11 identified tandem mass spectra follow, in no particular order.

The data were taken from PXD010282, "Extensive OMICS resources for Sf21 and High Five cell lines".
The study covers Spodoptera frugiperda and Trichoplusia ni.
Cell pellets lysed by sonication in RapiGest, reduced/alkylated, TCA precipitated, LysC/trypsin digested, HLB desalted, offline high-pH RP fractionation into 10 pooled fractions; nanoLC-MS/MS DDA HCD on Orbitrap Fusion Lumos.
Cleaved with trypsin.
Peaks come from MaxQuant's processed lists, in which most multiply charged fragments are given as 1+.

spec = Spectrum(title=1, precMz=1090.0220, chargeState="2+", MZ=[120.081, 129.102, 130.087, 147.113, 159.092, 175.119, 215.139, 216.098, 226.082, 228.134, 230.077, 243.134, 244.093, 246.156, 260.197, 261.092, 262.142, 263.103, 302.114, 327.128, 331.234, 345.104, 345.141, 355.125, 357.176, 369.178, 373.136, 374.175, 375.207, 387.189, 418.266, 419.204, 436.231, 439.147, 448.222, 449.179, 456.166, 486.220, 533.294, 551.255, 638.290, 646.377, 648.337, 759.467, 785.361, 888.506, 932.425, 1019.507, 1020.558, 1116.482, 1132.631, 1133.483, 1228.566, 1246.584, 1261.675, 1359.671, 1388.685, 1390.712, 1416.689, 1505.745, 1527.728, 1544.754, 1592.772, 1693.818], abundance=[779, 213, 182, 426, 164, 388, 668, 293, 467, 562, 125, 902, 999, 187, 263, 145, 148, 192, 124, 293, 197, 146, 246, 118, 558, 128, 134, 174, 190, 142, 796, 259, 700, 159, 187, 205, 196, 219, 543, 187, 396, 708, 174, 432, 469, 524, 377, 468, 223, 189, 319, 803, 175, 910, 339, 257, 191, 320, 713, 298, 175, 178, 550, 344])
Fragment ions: 147.113 -> y1 +K, 260.197 -> y2 +I, 331.234 -> y3 +A, 418.266 -> y4 +S, 533.294 -> y5 +D, 646.377 -> y6 +L, 759.467 -> y7 +I, 888.506 -> y8 +E, 1132.631 -> y10 +LM, 1261.675 -> y11 +E, 1390.712 -> y12 +E, 1505.745 -> y13 +D, 1592.772 -> y14 +S, 1693.818 -> y15 +T, 243.134 -> b2 +LE, 357.176 -> b3 +N, 486.220 -> b4 +E, 129.102 -> y1-H2O, 130.087 -> y1-NH3, 215.139 -> a2, 327.128 -> int(NET-H2O), 345.141 -> int(NET), 355.125 -> int(ENE-H2O), 373.136 -> int(ENE), 374.175 -> int(ELM), 387.189 -> int(LDSA)
Peptide candidates: {"LENETSDEELMEILDSAIK": 0.99}
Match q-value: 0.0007
Measured neutral mass: 2178.029 Da
Residues the ladder does not order: L1-E2, L10-M11

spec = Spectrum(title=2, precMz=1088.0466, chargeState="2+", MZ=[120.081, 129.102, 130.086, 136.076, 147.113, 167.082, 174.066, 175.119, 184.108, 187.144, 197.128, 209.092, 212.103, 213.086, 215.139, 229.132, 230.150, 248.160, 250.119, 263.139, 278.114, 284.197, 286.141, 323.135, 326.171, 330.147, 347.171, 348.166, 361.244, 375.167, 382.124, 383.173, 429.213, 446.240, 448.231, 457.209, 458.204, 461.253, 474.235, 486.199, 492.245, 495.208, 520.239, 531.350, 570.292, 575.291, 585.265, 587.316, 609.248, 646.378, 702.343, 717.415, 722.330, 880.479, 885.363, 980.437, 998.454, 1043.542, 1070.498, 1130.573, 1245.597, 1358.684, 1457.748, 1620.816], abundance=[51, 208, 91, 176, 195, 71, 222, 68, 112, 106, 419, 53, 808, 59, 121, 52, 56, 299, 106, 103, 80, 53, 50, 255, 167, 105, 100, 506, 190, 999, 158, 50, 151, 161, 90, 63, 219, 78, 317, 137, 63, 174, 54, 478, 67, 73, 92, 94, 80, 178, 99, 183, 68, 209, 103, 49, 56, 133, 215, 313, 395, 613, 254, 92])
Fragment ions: 147.113 -> y1 +K, 248.160 -> y2 +T, 361.244 -> y3 +I, 531.350 -> y5 +GL, 646.378 -> y6 +D, 717.415 -> y7 +A, 880.479 -> y8 +Y, 1043.542 -> y9 +Y, 1130.573 -> y10 +S, 1245.597 -> y11 +D, 1358.684 -> y12 +L, 1457.748 -> y13 +V, 1620.816 -> y14 +Y, 215.139 -> b2 +LT, 129.102 -> y1-H2O, 130.086 -> y1-NH3, 230.150 -> y2-H2O, 197.128 -> b2-H2O, 326.171 -> b3-H2O, 187.144 -> a2, 184.108 -> int(PN-CO), 212.103 -> int(PN), 250.119 -> int(NY-CO), 263.139 -> int(YV), 278.114 -> int(NY), 284.197 -> int(GLI), 286.141 -> int(DGL), 375.167 -> int(PNY), 474.235 -> int(PNYV), 587.316 -> int(PNYVL), 702.343 -> int(PNYVLD), 136.076 -> imm Y
Peptide candidates: {"LTEPNYVLDSYYADGLITK": 0.99}
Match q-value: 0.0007
Measured neutral mass: 2174.079 Da
Residues the ladder does not order: L1-T2, E3-N5, G15-L16

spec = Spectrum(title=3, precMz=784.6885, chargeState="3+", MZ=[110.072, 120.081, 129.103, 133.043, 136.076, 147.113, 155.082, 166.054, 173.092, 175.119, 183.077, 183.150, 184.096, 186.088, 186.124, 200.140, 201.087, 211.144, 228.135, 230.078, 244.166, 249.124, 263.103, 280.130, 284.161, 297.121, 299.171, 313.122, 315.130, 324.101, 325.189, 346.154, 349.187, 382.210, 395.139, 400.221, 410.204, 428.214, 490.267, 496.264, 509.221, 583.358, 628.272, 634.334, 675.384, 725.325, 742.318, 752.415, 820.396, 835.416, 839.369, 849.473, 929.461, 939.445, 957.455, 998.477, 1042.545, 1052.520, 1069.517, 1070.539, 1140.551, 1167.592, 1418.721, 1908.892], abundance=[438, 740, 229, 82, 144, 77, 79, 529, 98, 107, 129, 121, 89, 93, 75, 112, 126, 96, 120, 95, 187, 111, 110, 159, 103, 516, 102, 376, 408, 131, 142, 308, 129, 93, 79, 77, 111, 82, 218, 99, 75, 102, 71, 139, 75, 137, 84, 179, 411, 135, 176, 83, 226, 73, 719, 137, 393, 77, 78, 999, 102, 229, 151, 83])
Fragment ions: 166.054 -> y1 +M[+15.9949], 313.122 -> y2 +F, 634.334 -> b6, 820.396 -> b8 +AD, 957.455 -> b9 +H, 1070.539 -> b10 +L, 1167.592 -> b11 +P, 1418.721 -> b14 +PPG, 1908.892 -> b18, 249.124 -> y2-CH4SO, 939.445 -> b9-H2O, 1052.520 -> b10-H2O, 929.461 -> a9, 1042.545 -> a10, 155.082 -> int(PG), 183.150 -> int(LP-CO), 211.144 -> int(LP), 230.078 -> int(ND), 349.187 -> int(PPPG), 628.272 -> int(PPGFND), 110.072 -> imm H, 120.081 -> imm F
Peptide candidates: {"RPAPPDADHLPPPGFNDNMFM[+15.9949]": 0.90}
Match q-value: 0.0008
Measured neutral mass: 2351.044 Da
Residues the ladder does not order: R1-D6, A7-D8, P12-G14, F15-N18

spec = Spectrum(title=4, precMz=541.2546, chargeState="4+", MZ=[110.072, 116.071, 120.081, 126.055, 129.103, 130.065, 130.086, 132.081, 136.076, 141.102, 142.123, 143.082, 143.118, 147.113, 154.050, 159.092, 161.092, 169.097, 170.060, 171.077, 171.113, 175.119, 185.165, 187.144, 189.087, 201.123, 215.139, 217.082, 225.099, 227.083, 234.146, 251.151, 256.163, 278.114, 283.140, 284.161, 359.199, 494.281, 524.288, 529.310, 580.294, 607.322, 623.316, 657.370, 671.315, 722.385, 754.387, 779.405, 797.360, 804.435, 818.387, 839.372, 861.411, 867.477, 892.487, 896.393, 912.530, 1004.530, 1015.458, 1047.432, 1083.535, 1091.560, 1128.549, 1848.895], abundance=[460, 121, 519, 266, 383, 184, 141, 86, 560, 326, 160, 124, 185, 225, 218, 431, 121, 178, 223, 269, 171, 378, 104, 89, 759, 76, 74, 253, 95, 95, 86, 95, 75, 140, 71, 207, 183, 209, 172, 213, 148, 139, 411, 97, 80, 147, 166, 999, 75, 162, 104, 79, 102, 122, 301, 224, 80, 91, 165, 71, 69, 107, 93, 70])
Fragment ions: 175.119 -> y1 +R, 524.288 -> y4 +SYV, 671.315 -> y5 +M[+15.9949], 818.387 -> y6 +F, 1848.895 -> y15, 217.082 -> b2 +SE, 607.322 -> y5-CH4SO, 754.387 -> y6-CH4SO, 867.477 -> y7-CH4SO, 1004.530 -> y8-CH4SO, 1091.560 -> y9-CH4SO, 189.087 -> a2, 283.140 -> int(PAN), 110.072 -> imm H, 120.081 -> imm F, 136.076 -> imm Y
Peptide candidates: {"SEPANEELHSHLFM[+15.9949]SYVR": 0.90}
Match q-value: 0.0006
Measured neutral mass: 2160.989 Da
Residues the ladder does not order: S1-E2, A4-L12, S15-V17

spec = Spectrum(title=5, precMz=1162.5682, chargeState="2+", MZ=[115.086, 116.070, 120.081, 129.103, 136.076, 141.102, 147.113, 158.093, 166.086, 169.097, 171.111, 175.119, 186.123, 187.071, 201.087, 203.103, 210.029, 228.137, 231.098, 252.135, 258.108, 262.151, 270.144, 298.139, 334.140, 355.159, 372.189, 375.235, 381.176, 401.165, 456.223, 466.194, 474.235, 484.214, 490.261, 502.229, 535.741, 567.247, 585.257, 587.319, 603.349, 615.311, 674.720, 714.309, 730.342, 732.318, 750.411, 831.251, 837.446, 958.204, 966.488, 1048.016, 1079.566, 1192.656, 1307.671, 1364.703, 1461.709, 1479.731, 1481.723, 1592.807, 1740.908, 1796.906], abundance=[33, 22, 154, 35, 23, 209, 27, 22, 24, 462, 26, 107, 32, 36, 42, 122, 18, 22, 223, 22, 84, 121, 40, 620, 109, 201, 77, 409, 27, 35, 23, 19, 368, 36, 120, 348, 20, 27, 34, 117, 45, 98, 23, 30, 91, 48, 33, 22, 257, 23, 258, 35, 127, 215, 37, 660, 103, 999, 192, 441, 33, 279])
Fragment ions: 175.119 -> y1 +R, 262.151 -> y2 +S, 375.235 -> y3 +L, 490.261 -> y4 +D, 603.349 -> y5 +L, 750.411 -> y6 +F, 837.446 -> y7 +S, 966.488 -> y8 +E, 1079.566 -> y9 +I, 1192.656 -> y10 +L, 1307.671 -> y11 +D, 1364.703 -> y12 +G, 1479.731 -> y13 +D, 1592.807 -> y14 +I, 1796.906 -> y16 +GF, 231.098 -> b2 +TE, 585.257 -> b6, 732.318 -> b7 +F, 158.093 -> y1-NH3, 1461.709 -> y13-H2O, 381.176 -> b4-H2O, 714.309 -> b7-H2O, 203.103 -> a2, 141.102 -> int(PA-CO), 169.097 -> int(PA), 187.071 -> int(EG), 201.087 -> int(AE), 258.108 -> int(AEG), 298.139 -> int(EPA), 334.140 -> int(EGF), 355.159 -> int(PAEG), 401.165 -> int(IDGD), 502.229 -> int(PAEGF), 615.311 -> int(PAEGFI), 120.081 -> imm F
Peptide candidates: {"TEPAEGFIDGDLIESFLDLSR": 0.99}
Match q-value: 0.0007
Measured neutral mass: 2323.122 Da
Residues the ladder does not order: T1-E2, P3-E5

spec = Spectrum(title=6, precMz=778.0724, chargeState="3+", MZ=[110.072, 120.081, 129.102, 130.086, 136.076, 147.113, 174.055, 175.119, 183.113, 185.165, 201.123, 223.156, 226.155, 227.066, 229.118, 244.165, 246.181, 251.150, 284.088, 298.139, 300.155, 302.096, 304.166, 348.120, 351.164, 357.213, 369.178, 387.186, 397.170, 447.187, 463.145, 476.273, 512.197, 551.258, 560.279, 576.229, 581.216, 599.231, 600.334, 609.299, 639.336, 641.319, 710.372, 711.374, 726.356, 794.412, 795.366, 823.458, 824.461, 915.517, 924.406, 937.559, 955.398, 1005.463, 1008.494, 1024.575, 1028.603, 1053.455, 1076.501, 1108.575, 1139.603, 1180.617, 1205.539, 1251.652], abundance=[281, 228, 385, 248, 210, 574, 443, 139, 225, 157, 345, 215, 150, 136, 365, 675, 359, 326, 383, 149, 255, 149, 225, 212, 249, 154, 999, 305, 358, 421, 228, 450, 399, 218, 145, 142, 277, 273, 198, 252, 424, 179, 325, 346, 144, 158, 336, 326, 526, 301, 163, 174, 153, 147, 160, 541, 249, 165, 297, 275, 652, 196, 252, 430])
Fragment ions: 147.113 -> y1 +K, 915.517 -> y8, 1028.603 -> y9 +I, 251.150 -> b2 +HL, 560.279 -> b5 +PPD, 1005.463 -> b9, 1076.501 -> b10 +A, 1205.539 -> b11 +E, 129.102 -> y1-H2O, 130.086 -> y1-NH3, 223.156 -> a2, 110.072 -> imm H
Peptide candidates: {"HLPPDTTENAEVINAIDEIIK": 0.90}
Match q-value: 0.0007
Measured neutral mass: 2331.195 Da
Residues the ladder does not order: H1-L2, P3-D5, T6-N9, N14-I20

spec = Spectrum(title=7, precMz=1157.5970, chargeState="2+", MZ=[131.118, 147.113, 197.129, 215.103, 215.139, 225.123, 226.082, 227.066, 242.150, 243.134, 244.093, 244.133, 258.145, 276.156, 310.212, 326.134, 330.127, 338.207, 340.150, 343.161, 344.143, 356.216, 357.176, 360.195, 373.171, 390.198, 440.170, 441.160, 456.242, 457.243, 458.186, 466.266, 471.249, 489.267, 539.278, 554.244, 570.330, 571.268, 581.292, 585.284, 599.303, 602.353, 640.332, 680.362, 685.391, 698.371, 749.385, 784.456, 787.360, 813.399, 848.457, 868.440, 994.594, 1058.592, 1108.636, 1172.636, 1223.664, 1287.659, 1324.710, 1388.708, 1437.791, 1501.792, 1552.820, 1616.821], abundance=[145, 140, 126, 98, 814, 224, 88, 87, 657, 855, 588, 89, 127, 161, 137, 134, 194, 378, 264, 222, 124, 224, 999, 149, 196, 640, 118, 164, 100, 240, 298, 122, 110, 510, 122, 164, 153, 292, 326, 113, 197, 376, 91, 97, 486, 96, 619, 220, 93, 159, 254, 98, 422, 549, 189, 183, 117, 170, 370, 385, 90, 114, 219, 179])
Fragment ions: 147.113 -> y1 +K, 276.156 -> y2 +E, 390.198 -> y3 +N, 489.267 -> y4 +V, 602.353 -> y5 +I, 749.385 -> y6 +M[+15.9949], 848.457 -> y7 +V, 1058.592 -> y9 +PL, 1172.636 -> y10 +N, 1287.659 -> y11 +D, 1388.708 -> y12 +T, 1501.792 -> y13 +I, 1616.821 -> y14 +D, 243.134 -> b2 +EI, 356.216 -> b3 +L, 599.303 -> b5 +QD, 698.371 -> b6 +V, 813.399 -> b7 +D, 258.145 -> y2-H2O, 373.171 -> y3-NH3, 685.391 -> y6-CH4SO, 784.456 -> y7-CH4SO, 994.594 -> y9-CH4SO, 1108.636 -> y10-CH4SO, 1223.664 -> y11-CH4SO, 1324.710 -> y12-CH4SO, 1437.791 -> y13-CH4SO, 1552.820 -> y14-CH4SO, 225.123 -> b2-H2O, 338.207 -> b3-H2O, 466.266 -> b4-H2O, 581.292 -> b5-H2O, 680.362 -> b6-H2O, 215.139 -> a2, 215.103 -> int(DV), 242.150 -> int(LQ), 244.093 -> int(QD), 310.212 -> int(PLV), 330.127 -> int(DVD), 343.161 -> int(QDV), 357.176 -> int(LQD), 360.195 -> int(LVM[+15.9949]), 456.242 -> int(LQDV), 458.186 -> int(QDVD), 570.330 -> int(PLVM[+15.9949]I)
Peptide candidates: {"EILQDVDITDNPLVM[+15.9949]IVNEK": 0.99}
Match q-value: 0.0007
Measured neutral mass: 2313.179 Da
Residues the ladder does not order: E1-I2, Q4-D5, P12-L13

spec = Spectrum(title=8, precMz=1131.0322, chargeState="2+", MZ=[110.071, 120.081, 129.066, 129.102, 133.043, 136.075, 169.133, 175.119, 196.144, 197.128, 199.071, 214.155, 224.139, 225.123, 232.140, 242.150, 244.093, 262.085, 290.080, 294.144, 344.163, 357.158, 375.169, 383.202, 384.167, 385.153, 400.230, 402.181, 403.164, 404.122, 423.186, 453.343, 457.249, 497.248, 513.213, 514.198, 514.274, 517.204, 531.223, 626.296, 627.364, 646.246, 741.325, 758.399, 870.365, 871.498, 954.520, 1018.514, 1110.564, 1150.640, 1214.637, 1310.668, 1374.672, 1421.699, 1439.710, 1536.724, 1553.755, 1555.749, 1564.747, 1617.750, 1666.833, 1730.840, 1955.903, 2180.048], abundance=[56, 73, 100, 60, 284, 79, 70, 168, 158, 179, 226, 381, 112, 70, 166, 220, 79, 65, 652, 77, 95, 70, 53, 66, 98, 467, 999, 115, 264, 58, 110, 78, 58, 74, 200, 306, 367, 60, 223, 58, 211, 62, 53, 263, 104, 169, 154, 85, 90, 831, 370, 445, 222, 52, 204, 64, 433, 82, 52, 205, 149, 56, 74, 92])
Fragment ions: 175.119 -> y1 +R, 232.140 -> y2 +G, 400.230 -> y4 +PA, 514.274 -> y5 +N, 627.364 -> y6 +L, 758.399 -> y7 +M, 1018.514 -> y9 +M[+15.9949]L, 1214.637 -> y11 +PV, 1374.672 -> y12 +C[+57.0215], 1617.750 -> y14 +NE, 1730.840 -> y15 +I, 242.150 -> b2 +QI, 402.181 -> b3 +C[+57.0215], 531.223 -> b4 +E, 383.202 -> y4-NH3, 497.248 -> y5-NH3, 954.520 -> y9-CH4SO, 1150.640 -> y11-CH4SO, 1310.668 -> y12-CH4SO, 1439.710 -> y13-CH4SO, 1553.755 -> y14-CH4SO, 1666.833 -> y15-CH4SO, 1955.903 -> y17-CH4SO, 224.139 -> b2-H2O, 225.123 -> b2-NH3, 384.167 -> b3-H2O, 385.153 -> b3-NH3, 513.213 -> b4-H2O, 514.198 -> b4-NH3, 626.296 -> b5-H2O, 741.325 -> b6-NH3, 870.365 -> b7-NH3, 214.155 -> a2, 129.066 -> int(AG), 169.133 -> int(PV-CO), 197.128 -> int(PV), 244.093 -> int(NE), 262.085 -> int(C[+57.0215]E-CO), 290.080 -> int(C[+57.0215]E), 344.163 -> int(PVM[+15.9949]), 357.158 -> int(C[+57.0215]PV), 403.164 -> int(IC[+57.0215]E), 404.122 -> int(NEC[+57.0215]), 457.249 -> int(PVM[+15.9949]L), 517.204 -> int(C[+57.0215]EIN), 133.043 -> imm C(cam)
Peptide candidates: {"QIC[+57.0215]EINEC[+57.0215]PVM[+15.9949]LMLNPAGR": 0.99}
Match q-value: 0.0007
Measured neutral mass: 2260.050 Da
Residues the ladder does not order: Q1-I2, N6-E7, P9-V10, M11-L12, P16-A17

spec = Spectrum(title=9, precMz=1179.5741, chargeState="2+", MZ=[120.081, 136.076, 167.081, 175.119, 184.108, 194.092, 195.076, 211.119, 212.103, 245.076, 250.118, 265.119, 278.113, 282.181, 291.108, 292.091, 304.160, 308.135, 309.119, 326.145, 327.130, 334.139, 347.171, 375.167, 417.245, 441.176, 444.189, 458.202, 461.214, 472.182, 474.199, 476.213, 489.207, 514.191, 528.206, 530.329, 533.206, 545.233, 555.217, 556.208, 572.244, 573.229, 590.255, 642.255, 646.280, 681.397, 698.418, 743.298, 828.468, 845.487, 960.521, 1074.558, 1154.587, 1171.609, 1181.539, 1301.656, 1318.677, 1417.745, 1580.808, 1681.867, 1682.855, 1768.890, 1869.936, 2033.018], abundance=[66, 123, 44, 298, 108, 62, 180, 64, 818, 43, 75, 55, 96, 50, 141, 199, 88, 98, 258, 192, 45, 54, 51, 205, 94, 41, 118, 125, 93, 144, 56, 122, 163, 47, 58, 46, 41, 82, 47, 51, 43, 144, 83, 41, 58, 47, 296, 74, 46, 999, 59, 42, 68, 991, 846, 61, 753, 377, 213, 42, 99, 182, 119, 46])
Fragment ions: 175.119 -> y1 +R, 304.160 -> y2 +E, 417.245 -> y3 +L, 530.329 -> y4 +L, 698.418 -> y6 +PA, 845.487 -> y7 +F, 960.521 -> y8 +D, 1074.558 -> y9 +N, 1171.609 -> y10 +P, 1318.677 -> y11 +F, 1417.745 -> y12 +V, 1580.808 -> y13 +Y, 1681.867 -> y14 +T, 1768.890 -> y15 +S, 1869.936 -> y16 +T, 212.103 -> b2 +NP, 326.145 -> b3 +N, 489.207 -> b4 +Y, 590.255 -> b5 +T, 681.397 -> y6-NH3, 828.468 -> y7-NH3, 1154.587 -> y10-NH3, 1301.656 -> y11-NH3, 194.092 -> b2-H2O, 195.076 -> b2-NH3, 308.135 -> b3-H2O, 309.119 -> b3-NH3, 472.182 -> b4-NH3, 572.244 -> b5-H2O, 573.229 -> b5-NH3, 184.108 -> a2, 461.214 -> a4, 250.118 -> int(NY-CO), 265.119 -> int(YT), 278.113 -> int(NY), 282.181 -> int(PAL), 327.130 -> int(PND), 375.167 -> int(PNY), 474.199 -> int(FPND), 476.213 -> int(PNYT), 120.081 -> imm F, 136.076 -> imm Y
Peptide candidates: {"NPNYTSTYVFPNDFPALLER": 0.99}
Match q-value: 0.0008
Measured neutral mass: 2357.134 Da
Residues the ladder does not order: N1-P2, P15-A16

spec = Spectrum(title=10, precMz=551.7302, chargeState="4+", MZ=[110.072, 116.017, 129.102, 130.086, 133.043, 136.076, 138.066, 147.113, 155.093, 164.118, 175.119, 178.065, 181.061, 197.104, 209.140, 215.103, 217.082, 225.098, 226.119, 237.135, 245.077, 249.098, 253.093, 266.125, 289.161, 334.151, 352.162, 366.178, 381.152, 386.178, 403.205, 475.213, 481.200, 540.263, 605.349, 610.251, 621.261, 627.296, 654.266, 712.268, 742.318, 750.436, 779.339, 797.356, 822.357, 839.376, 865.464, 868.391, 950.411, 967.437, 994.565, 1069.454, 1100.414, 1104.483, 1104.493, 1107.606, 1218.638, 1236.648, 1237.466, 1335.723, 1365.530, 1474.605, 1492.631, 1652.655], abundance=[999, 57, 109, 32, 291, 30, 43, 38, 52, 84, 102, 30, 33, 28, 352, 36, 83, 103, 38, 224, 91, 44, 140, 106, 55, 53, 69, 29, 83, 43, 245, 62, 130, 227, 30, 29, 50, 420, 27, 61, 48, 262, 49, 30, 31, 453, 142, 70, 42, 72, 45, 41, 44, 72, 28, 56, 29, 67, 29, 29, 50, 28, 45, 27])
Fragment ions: 175.119 -> y1 +R, 289.161 -> y2 +N, 403.205 -> y3 +N, 540.263 -> y4 +H, 627.296 -> y5 +S, 742.318 -> y6 +D, 839.376 -> y7 +P, 967.437 -> y8 +Q, 1104.493 -> y9 +H, 1492.631 -> y12 +C[+57.0215]LD, 1652.655 -> y13 +C[+57.0215], 237.135 -> b2 +HV, 352.162 -> b3 +D, 481.200 -> b4 +E, 712.268 -> b6 +AC[+57.0215], 1100.414 -> b9 +C[+57.0215]LD, 1237.466 -> b10 +H, 1365.530 -> b11 +Q, 386.178 -> y3-NH3, 950.411 -> y8-NH3, 475.213 -> y8-H2O++, 334.151 -> b3-H2O, 209.140 -> a2, 197.104 -> int(SH-CO), 215.103 -> int(VD), 217.082 -> int(DE-CO), 225.098 -> int(SH), 226.119 -> int(QP), 245.077 -> int(DE), 253.093 -> int(DH), 266.125 -> int(HQ), 366.178 -> int(LDH), 381.152 -> int(DHQ), 110.072 -> imm H, 133.043 -> imm C(cam)
Peptide candidates: {"HVDEAC[+57.0215]C[+57.0215]LDHQPDSHNNR": 0.99}
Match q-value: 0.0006
Measured neutral mass: 2202.892 Da
Residues the ladder does not order: H1-V2, C7-D9

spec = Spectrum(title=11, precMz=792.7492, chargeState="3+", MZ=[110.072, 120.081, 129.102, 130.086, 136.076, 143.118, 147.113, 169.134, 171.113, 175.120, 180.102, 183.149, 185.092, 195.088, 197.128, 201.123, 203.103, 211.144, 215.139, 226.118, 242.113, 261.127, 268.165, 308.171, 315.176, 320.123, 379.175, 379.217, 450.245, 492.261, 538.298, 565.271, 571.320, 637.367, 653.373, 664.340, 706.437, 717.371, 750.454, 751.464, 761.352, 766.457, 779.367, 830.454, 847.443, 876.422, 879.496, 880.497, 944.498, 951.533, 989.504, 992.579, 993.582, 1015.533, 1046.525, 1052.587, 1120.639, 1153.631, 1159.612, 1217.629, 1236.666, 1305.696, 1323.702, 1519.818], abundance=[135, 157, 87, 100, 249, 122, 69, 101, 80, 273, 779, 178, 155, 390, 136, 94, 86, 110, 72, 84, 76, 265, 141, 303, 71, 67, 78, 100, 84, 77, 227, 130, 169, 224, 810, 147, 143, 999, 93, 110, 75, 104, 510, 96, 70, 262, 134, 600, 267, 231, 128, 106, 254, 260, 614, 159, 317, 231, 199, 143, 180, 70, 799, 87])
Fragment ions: 175.120 -> y1 +R, 379.175 -> y3 +GM[+15.9949], 492.261 -> y4 +L, 717.371 -> y6 +PQ, 830.454 -> y7 +L, 944.498 -> y8 +N, 1015.533 -> y9 +A, 1217.629 -> y11 +TT, 195.088 -> b2 +GH, 308.171 -> b3 +L, 450.245 -> b5 +AA, 565.271 -> b6 +D, 664.340 -> b7 +V, 779.367 -> b8 +D, 876.422 -> b9 +P, 989.504 -> b10 +L, 1046.525 -> b11 +G, 1159.612 -> b12 +I, 315.176 -> y3-CH4SO, 653.373 -> y6-CH4SO, 766.457 -> y7-CH4SO, 880.497 -> y8-CH4SO, 951.533 -> y9-CH4SO, 1052.587 -> y10-CH4SO, 1153.631 -> y11-CH4SO, 761.352 -> b8-H2O, 268.165 -> int(PLG), 110.072 -> imm H
Peptide candidates: {"GHLAADVDPLGITTANLPQLGM[+15.9949]R": 0.99}
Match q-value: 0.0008
Measured neutral mass: 2375.226 Da
Residues the ladder does not order: G1-H2, P18-Q19, G21-M22